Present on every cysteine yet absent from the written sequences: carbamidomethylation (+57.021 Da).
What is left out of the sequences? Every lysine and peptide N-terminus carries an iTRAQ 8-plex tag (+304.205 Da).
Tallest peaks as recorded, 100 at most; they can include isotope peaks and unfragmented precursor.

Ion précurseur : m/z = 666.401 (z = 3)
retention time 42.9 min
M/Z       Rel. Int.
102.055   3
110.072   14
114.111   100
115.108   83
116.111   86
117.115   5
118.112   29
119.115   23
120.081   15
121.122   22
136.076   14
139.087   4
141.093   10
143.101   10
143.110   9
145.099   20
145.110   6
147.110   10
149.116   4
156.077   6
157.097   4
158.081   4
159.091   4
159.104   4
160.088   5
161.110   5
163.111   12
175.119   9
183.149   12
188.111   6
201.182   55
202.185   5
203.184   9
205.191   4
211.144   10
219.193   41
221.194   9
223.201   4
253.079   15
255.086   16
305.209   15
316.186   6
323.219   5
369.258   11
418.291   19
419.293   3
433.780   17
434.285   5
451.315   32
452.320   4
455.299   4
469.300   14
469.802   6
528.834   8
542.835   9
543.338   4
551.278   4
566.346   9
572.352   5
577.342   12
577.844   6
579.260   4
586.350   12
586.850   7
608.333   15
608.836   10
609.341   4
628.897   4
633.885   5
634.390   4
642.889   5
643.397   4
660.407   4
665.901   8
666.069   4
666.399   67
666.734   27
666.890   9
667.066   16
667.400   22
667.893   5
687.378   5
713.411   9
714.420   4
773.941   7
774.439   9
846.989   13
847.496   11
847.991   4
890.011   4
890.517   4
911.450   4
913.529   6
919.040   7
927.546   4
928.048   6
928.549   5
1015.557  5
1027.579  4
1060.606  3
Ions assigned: y1 (451.315) | y2 (566.346) | y3 (713.411) | y5 (913.529) | y6 (1060.606) | b1^2+ (369.258) | b2^2+ (433.780) | b3^2+ (469.300) | b4^2+ (542.835) | b5^2+ (586.350) | b6^2+ (642.889) | b8^2+ (773.941) | b5-18^2+ (577.342) | b6-18^2+ (633.885) | precursor-18^3+ (660.407) | precursor^3+ (666.399) | imm. E (102.055) | reporter ion (114.111) | reporter ion (115.108) | reporter ion (116.111) | reporter ion (117.115) | reporter ion (118.112) | reporter ion (119.115) | reporter ion (121.122) | b2^2+ 13C (434.285) | y1 13C (452.320) | b3^2+ 13C (469.802) | b4^2+ 13C (543.338) | b5-18^2+ 13C (577.844) | b5^2+ 13C (586.850) | b6-18^2+ 13C (634.390) | precursor^3+ 13C (666.734) | precursor^3+ 13C2 (667.066) | precursor^3+ 13C3 (667.400) | y3 13C (714.420) | b8^2+ 13C (774.439)
Proposed sequence: KEAFSLFDK, very high
PTMs: only the fixed ones
Intensity explained: 55%
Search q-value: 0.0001
Observed mass: 1996.181 Da
Peptide ends: one end was not made by the enzyme
Order not fixed by the main ion series: none

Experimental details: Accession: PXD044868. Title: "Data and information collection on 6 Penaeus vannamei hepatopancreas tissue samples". The sample material stems from Penaeus vannamei. Recorded for this sample: material: hepatopancreas; treatment: white spot syndrome virus infection; time: 12 h post infection. Proteolytic enzyme: trypsin. Acquisition was done on Q Exactive HF.